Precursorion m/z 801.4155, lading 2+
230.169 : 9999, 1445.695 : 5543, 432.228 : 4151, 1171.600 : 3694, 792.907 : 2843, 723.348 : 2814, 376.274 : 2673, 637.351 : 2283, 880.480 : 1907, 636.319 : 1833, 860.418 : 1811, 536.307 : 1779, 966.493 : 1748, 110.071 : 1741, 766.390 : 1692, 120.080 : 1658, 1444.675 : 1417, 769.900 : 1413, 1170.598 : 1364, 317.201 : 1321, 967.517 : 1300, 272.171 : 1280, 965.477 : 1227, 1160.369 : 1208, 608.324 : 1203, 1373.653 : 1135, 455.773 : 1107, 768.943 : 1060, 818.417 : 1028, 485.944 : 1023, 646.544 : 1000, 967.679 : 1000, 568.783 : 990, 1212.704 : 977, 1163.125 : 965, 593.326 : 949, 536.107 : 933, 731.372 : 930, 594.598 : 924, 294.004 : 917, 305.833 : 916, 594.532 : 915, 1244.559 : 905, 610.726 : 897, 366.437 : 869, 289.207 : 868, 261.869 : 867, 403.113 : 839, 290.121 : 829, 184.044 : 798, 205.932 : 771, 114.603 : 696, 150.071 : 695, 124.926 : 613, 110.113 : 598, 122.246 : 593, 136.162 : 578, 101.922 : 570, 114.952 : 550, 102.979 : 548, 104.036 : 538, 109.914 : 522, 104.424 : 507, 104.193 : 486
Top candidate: (tmt)-SDGFSIETC(cam)K(tmt) - secure, 99%
PTMs: a TMT 6/10/11-plex tag on the N-terminus, carbamidomethylation on C9 and a TMT 6/10/11-plex tag on K10; Molecular formula: C63[13C]8H114N14[15N]2O23S; Calculated monoisotopic mass: 1600.8173 Da; Explained intensity: 42%; Bonds covered: 8 of 9; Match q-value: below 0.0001; Taxon: Felis catus; Precursor neutral mass: 1600.816 Da; Order not fixed by the main ion series: G3-F4
Assigned peaks: 230.169 tag ion, 432.228 b2, 792.907 precursor-NH3++, 723.348 b5, 376.274 y1, 637.351 y3, 636.319 b4, 536.307 y2, 766.390 y4, 120.080 F immonium, 1170.598 y8, 317.201 b1, 965.477 b7, 608.324 a4, 818.417 b6-H2O, 289.207 a1

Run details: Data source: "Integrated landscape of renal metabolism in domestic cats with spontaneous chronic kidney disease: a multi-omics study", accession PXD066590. The sample material stems from Felis catus. Experimental condition: material: kidney cortex. Protease: trypsin. The mass spectrometer used for acquisition was Orbitrap Fusion Lumos.